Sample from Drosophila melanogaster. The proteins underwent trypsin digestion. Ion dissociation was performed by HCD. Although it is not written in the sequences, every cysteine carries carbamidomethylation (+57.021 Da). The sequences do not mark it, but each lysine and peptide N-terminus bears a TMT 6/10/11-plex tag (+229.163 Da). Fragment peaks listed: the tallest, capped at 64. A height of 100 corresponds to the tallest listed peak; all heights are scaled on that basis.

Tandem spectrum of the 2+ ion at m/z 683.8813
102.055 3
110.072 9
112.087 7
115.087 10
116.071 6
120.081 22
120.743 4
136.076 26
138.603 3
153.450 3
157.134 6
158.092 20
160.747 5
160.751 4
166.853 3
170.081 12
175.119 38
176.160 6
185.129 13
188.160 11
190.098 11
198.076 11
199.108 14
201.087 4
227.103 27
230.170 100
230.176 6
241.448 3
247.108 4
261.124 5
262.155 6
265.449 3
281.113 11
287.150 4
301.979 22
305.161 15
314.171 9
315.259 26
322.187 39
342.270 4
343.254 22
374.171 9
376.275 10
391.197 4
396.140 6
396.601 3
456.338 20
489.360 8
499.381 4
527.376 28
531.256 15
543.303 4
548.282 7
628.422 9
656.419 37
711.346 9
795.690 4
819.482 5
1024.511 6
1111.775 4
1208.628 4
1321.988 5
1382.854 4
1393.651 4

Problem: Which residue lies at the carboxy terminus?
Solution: R, arginine.

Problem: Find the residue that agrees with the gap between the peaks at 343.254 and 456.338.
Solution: The difference is 113.084, which corresponds to leucine or isoleucine (L/I), residue mass 113.084.

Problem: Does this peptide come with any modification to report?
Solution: No.

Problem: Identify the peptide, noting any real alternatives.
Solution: ILAEYPEFR
Conf.: very strong, 99%

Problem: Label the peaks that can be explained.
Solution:
ion	m/z
immonium E	102.055
immonium R-NH3	112.087
immonium F	120.081
immonium Y	136.076
internal LA-CO	157.134
y1-NH3	158.092
y1	175.119
internal LA	185.129
internal PE-CO	199.108
internal AE	201.087
internal PE	227.103
cleaved tag	230.170
internal YP	261.124
y2-NH3	305.161
internal LAE	314.171
a1	315.259
y2	322.187
b1	343.254
internal PEF	374.171
b2	456.338
a3	499.381
b3	527.376
y4-NH3	531.256
y4	548.282
a4	628.422
b4	656.419
y5	711.346
b5	819.482
y8	1024.511

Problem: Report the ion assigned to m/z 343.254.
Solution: The signal at m/z 343.254 is annotated b1: the first residue (I), charge 1+.